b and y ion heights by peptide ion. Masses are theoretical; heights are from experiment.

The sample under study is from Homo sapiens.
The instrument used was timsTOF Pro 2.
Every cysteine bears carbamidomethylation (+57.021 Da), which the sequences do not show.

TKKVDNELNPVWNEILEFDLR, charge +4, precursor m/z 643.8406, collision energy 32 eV
464.759 100 b8(2+)
521.780 31 b9(2+)
550.298 92 y4
619.841 56 b11(2+)
679.341 45 y5
792.425 15 y6
905.509 55 y7
1042.553 13 b9
1433.742 49 y11

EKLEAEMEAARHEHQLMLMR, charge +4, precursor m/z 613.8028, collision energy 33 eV
258.145 75 b2
371.229 75 b3
396.217 37 y6(2+)
550.284 76 y4
597.797 57 y9(2+)
663.368 100 y5
675.848 37 y10(2+)
746.885 78 y12(2+)
791.427 18 y6
811.406 33 y13(2+)
876.926 55 y14(2+)
941.448 81 y15(2+)
960.434 43 b8
976.966 36 y16(2+)
1041.488 61 y17(2+)
1139.542 75 b19(2+)
1258.610 52 b11

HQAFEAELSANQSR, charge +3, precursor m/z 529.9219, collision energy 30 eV
262.151 6 y2
266.125 41 b2
288.148 7 y5(2+)
390.210 17 y3
484.230 30 b4
488.246 8 y9(2+)
504.252 37 y4
542.757 37 b10(2+)
575.290 28 y5
613.273 21 b5
662.322 100 y6
684.310 9 b6
725.850 28 y13(2+)
775.406 34 y7
813.353 20 b7
904.448 15 y8

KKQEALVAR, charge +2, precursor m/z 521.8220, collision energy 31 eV
246.156 34 y2
257.197 27 b2
345.224 12 y3
385.256 22 b3
458.309 18 y4
514.298 39 b4
529.346 42 y5
585.336 5 b5
658.388 44 y6
786.447 100 y7
797.488 12 b7
914.542 29 y8

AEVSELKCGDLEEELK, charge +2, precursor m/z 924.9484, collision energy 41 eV
260.197 57 y2
300.155 97 b3
389.239 37 y3
516.230 79 b5
518.282 100 y4
629.314 19 b6
647.325 64 y5
757.409 90 b7
760.409 36 y6
917.440 16 b8
932.457 15 y8
974.461 97 b9
1092.488 90 y9
1220.583 19 y10
1331.615 76 b12
1333.667 40 y11
1462.709 31 y12
1648.810 31 y14

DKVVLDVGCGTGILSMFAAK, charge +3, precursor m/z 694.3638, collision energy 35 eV
244.129 47 b2
343.198 70 b3
442.266 14 b4
555.350 32 b5
567.296 31 y5
654.328 50 y6
670.377 65 b6
767.412 100 y7
880.496 18 y8
937.518 28 y9
983.529 36 y19(2+)
1043.519 14 b10
1095.587 15 y11
1201.588 74 b12

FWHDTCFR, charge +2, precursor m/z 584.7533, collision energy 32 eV
334.155 6 b2
471.214 13 b3
482.218 29 y3
583.266 100 y4
586.241 13 b4
698.293 69 y5
835.352 38 y6
994.388 21 b7
1021.431 24 y7

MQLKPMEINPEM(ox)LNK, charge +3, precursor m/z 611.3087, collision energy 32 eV
260.106 16 b2
261.156 88 y2
374.189 100 y6(2+)
374.240 42 y3
486.256 83 b8(2+)
501.285 94 b4
521.275 16 y4
543.278 75 b9(2+)
598.338 33 b5
650.318 91 y5
666.320 34 y11(2+)
729.379 56 b6
747.371 77 y6
786.910 16 y13(2+)
843.407 58 b14(2+)
858.421 53 b7
861.413 34 y7
974.498 34 y8
1085.548 23 b9

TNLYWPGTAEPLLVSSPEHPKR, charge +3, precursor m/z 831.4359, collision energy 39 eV
216.098 34 b2
329.182 19 b3
382.214 7 y6(2+)
492.245 12 b4
518.780 17 y9(2+)
537.326 19 y4
575.322 66 y10(2+)
678.325 28 b5
680.391 53 y12(2+)
744.912 40 y13(2+)
763.421 7 y6
775.377 25 b6
780.431 34 y14(2+)
850.453 19 y7
907.992 100 y17(2+)
937.485 15 y8
1001.031 19 y18(2+)
1036.553 16 y9
1082.563 10 y19(2+)
1149.637 20 y10
1359.774 7 y12
1559.854 7 y14

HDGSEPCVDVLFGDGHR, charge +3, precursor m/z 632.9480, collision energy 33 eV
253.093 16 b2
312.125 8 b6(2+)
312.178 8 y2
344.662 15 y6(2+)
369.199 35 y3
392.140 18 b7(2+)
397.147 19 b4
441.674 10 b8(2+)
484.226 3 y4
499.188 7 b9(2+)
508.251 9 y9(2+)
526.189 100 b5
541.248 51 y5
548.722 14 b10(2+)
623.242 13 b6
686.327 4 y12(2+)
688.316 21 y6
783.273 7 b7
801.400 25 y7
822.875 22 y15(2+)
882.341 7 b8
900.469 8 y8
997.368 42 b9
1015.496 3 y9
1096.436 11 b10
1114.564 13 y10
1209.521 16 b11
1356.589 11 b12

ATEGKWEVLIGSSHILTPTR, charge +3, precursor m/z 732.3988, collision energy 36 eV
244.129 55 b5(2+)
373.219 44 y3
474.267 45 y4
587.351 16 y5
700.435 100 y6
854.973 22 y15(2+)
901.441 72 b8
1181.664 36 y11
1495.754 31 b14

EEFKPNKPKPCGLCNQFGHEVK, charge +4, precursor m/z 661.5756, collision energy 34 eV
246.181 67 y2
256.645 100 y4(2+)
259.092 27 b2
375.224 25 y3
406.161 43 b3
437.227 36 b7(2+)
512.283 45 y4
534.256 51 b4
559.756 73 y9(2+)
569.304 38 y5
631.309 32 b5
706.853 54 b12(2+)
716.373 40 y6
745.352 13 b6
763.395 42 b13(2+)
837.398 56 y14(2+)
885.924 12 y15(2+)
900.432 60 b15(2+)
1055.520 75 y18(2+)
1066.506 12 b18(2+)
1118.505 13 y9
1288.610 12 y11